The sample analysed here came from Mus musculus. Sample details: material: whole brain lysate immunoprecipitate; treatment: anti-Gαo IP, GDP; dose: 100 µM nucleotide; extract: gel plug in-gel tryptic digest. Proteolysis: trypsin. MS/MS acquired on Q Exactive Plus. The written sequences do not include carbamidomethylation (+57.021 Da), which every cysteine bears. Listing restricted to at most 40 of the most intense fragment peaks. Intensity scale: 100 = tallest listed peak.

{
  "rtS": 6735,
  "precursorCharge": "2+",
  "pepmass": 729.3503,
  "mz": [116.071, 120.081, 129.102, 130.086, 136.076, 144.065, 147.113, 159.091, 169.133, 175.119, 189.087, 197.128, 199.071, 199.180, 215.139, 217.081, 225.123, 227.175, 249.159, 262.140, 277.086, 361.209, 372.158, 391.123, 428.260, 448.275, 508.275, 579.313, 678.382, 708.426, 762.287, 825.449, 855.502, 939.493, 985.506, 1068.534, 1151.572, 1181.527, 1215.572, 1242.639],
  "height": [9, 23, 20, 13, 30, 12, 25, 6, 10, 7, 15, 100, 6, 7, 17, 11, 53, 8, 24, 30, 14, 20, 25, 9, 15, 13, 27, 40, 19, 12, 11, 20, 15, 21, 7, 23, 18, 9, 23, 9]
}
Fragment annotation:
y1+: 147.113
y2+: 262.140
y3+: 361.209
y4+: 508.275
y5+: 579.313
y6+: 678.382
y7+: 825.449
y8+: 939.493
y9+: 1068.534
y10+: 1215.572
b1+: 144.065
y1-H2O+: 129.102
y1-NH3+: 130.086
y10-CH4SO+: 1151.572
b2-H2O+: 225.123
b3-H2O+: 372.158
a1+: 116.071
a2+: 215.139
M[Oxidation]E internal: 277.086
Imm-F: 120.081
Peptide candidates: {"[Acetyl]-TVM[Oxidation]ENFVAFVDK": 0.85}
Intensity explained: 58% | Bond coverage: 11 of 11 | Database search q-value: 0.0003 | Stretches of unproven order: none